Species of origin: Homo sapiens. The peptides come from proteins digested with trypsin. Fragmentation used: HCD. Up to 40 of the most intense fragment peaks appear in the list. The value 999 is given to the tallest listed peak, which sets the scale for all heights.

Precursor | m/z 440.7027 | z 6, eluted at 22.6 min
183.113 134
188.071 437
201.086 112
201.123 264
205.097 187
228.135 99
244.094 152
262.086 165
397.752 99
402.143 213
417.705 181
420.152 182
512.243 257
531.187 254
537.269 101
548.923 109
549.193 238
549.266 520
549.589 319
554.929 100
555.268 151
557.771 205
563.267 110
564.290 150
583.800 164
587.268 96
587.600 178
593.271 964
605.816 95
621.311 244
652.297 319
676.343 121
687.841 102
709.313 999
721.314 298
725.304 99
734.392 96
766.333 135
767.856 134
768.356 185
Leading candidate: C[+57.0215]TGTELSLDQC[+57.0215]AHHGTHITC[+57.0215]K[+57.0215]R
Est. probability: 0.25
Matched peaks: [(621.311, "y4"), (734.392, "y5"), (583.800, "y9^2"), (687.841, "y11^2"), (767.856, "y12^2"), (512.243, "y12^3"), (554.929, "y13^3"), (593.271, "y14^3"), (262.086, "b2"), (420.152, "b4"), (549.193, "b5"), (402.143, "b4-18"), (531.187, "b5-18"), (555.268, "y13^3 iso1"), (768.356, "y12^2 iso1")]